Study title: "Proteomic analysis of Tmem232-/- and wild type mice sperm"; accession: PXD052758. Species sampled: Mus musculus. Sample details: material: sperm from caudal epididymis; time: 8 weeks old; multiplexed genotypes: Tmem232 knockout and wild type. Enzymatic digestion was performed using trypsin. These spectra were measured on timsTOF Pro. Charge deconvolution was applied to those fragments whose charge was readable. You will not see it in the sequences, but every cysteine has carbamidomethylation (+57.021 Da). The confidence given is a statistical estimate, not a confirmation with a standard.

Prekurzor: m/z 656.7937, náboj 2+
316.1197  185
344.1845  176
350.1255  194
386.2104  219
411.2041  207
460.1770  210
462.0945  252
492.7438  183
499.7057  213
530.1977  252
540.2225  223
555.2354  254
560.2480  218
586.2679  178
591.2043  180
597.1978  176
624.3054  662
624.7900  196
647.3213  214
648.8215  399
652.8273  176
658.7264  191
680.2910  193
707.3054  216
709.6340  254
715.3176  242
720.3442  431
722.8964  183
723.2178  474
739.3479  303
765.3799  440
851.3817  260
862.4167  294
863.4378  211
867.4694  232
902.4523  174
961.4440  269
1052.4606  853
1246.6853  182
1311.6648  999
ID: M(ox)LNSMGYNPNR, probability 90%
Mods: oxidation on M1; Elemental formula: C53H85N17O18S2; Calculated monoisotopic mass: 1311.5700 Da; Intensity explained: 19%; Observed mass: 1311.573 Da; Order taken from the database: M1-L2, N3-S4, G6-N8, P9-R11
Fragment ions:
386.2104 y3
720.3442 y6
851.3817 y7
1052.4606 y9
586.2679 b6-CH4SO
624.7900 prec-CH4SO^2+